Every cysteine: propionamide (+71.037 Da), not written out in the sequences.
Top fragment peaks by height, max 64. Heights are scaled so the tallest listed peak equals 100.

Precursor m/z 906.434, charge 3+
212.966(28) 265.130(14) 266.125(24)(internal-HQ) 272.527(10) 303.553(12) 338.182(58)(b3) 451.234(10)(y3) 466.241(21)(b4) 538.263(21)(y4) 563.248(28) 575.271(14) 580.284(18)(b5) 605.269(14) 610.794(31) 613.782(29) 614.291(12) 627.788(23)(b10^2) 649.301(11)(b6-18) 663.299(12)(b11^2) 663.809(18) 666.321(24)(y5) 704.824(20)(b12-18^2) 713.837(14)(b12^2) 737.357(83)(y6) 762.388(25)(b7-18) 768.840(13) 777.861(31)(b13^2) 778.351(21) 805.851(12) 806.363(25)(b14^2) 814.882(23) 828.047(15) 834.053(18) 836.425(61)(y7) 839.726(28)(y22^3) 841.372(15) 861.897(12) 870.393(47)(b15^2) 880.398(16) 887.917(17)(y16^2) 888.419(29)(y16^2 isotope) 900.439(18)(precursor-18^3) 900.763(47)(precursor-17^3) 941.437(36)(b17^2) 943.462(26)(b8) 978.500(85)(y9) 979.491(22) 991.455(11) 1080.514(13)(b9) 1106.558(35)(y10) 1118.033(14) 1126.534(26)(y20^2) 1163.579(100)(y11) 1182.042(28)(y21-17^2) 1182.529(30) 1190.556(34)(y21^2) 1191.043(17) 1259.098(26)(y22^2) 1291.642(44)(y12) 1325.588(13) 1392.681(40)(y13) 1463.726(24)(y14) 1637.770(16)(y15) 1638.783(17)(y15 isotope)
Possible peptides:
1. TVHQNSIYHCATQGQAAVAQSFER	almost certain
Mods: only the fixed ones; Theoretical neutral mass: 2716.2776 Da; Cleavages seen: 17 of 23; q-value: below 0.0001; Order taken from the database: T1-V2, S6-Y8, F22-R24

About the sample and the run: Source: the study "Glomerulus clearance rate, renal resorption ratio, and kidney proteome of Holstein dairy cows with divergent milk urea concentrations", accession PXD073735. Sample from Bos taurus. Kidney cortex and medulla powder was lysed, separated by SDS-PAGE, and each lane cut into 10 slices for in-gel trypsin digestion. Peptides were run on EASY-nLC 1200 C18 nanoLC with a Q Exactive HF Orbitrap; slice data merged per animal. The sample: strain: German Holstein; material: kidney cortex and medulla; medium: total mixed ration, 15% crude protein. Cleaved with trypsin. Instrument of acquisition: Q Exactive HF.